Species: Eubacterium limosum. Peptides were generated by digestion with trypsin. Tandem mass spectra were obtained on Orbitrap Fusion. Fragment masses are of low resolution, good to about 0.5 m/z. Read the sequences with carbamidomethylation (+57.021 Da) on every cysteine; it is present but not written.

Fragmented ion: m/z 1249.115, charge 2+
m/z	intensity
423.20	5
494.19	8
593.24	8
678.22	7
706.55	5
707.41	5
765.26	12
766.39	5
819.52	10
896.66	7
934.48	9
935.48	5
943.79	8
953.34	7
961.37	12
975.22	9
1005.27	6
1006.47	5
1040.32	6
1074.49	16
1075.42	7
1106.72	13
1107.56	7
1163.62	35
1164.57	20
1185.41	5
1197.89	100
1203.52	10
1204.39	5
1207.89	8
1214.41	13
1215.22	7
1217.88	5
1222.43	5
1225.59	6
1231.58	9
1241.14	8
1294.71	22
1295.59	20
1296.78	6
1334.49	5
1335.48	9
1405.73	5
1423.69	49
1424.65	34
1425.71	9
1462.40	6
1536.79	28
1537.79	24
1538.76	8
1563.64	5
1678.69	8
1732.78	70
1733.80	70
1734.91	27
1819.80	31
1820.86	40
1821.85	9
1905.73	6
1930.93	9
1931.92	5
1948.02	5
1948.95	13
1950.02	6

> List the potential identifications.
{"YGDDVQSPVIEMGTADIIVAFEK": "99%"}

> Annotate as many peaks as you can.
1733.80 = y16+i, 1732.78 = y16, 1423.69 = y13, 1820.86 = y17+i, 1163.62 = y11, 1424.65 = y13+i, 1819.80 = y17, 1536.79 = y14, 1537.79 = y14+i, 1294.71 = y12, 1295.59 = y12+i, 1164.57 = y11+i, 1074.49 = b10, 1106.72 = y10, 961.37 = b9, 765.26 = b7, 1203.52 = b11, 819.52 = y7, 1930.93 = y18-NH3, 934.48 = y8, 1678.69 = b16, 593.24 = y5, 494.19 = y4, 1107.56 = y10+i, 1075.42 = b10+i, 678.22 = b6, 935.48 = y8+i, 1185.41 = b11-H2O, 1563.64 = b15, 766.39 = b7+i, 1405.73 = y13-H2O, 1948.02 = y18, 1334.49 = b12, 1931.92 = y18-NH3+i, 706.55 = y6, 1204.39 = b11+i

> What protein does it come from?
Indolepyruvate oxidoreductase subunit beta (B2M23_17050, A0AAC9W4G2), residues 55 to 77; number of other genes with the same peptide: 1.